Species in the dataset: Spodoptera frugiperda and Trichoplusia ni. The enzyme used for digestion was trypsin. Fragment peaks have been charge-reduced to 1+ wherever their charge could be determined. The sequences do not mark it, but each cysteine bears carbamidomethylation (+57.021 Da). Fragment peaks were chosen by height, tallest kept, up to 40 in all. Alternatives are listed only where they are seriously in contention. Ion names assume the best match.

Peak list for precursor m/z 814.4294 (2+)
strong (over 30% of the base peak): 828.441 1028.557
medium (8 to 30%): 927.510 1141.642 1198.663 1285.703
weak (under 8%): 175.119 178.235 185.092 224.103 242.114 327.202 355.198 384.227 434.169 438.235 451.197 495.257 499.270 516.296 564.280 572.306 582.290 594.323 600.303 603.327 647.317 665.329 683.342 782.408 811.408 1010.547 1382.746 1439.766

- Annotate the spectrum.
  175.119 y1, 516.296 y4, 603.327 y5, 828.441 y7, 927.510 y8, 1028.557 y9, 1141.642 y10, 1198.663 y11, 1285.703 y12, 1382.746 y13, 1439.766 y14, 600.303 b7, 499.270 y4-NH3, 811.408 y7-NH3, 1010.547 y9-H2O, 582.290 b7-H2O, 683.342 b8-H2O, 782.408 b9-H2O, 572.306 a7, 185.092 int. PS, 224.103 int. GPS-H2O, 242.114 int. GPS, 355.198 int. PSGL

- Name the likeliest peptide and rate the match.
  STGPSGLTVPQSPMLR
Confidence: confident, 99%

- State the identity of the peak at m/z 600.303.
  m/z 600.303 represents b7, namely the first 7 residues (STGPSGL), charge 1+.

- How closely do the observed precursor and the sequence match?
  Using the theoretical m/z of 814.4272, one obtains an error of +2.6 ppm.